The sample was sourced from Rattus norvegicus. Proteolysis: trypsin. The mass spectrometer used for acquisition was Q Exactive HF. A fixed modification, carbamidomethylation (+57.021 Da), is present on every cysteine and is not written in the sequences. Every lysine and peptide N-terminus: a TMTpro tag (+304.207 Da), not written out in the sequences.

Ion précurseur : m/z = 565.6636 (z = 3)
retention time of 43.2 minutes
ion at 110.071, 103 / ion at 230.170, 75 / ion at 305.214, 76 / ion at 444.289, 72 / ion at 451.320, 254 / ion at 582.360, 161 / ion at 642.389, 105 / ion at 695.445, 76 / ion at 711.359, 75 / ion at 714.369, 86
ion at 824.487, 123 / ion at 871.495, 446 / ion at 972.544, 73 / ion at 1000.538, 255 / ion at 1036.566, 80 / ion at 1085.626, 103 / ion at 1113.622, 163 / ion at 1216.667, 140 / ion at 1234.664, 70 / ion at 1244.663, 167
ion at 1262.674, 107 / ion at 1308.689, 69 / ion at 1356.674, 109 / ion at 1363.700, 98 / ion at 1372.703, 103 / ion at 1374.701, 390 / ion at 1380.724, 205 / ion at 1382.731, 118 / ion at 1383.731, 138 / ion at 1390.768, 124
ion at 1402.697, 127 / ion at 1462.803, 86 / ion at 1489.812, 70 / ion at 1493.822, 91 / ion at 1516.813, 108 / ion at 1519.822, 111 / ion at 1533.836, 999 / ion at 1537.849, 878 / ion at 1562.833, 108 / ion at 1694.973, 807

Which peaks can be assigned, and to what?
y1+ +K	451.320
y2+ +M	582.360
y3+ +L	695.445
y4+ +E	824.487
y6+ +PD	1036.566
y8+ +PT	1234.664
b5+	871.495
b6+ +E	1000.538
b7+ +L	1113.622
b8+ +M	1244.663
y8-H2O+	1216.667
b3-NH3+	642.389
a6+	972.544
a7+	1085.626
precursor+	1694.973
cleaved tag	305.214

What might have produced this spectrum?
- RPTPDELMK (0.99)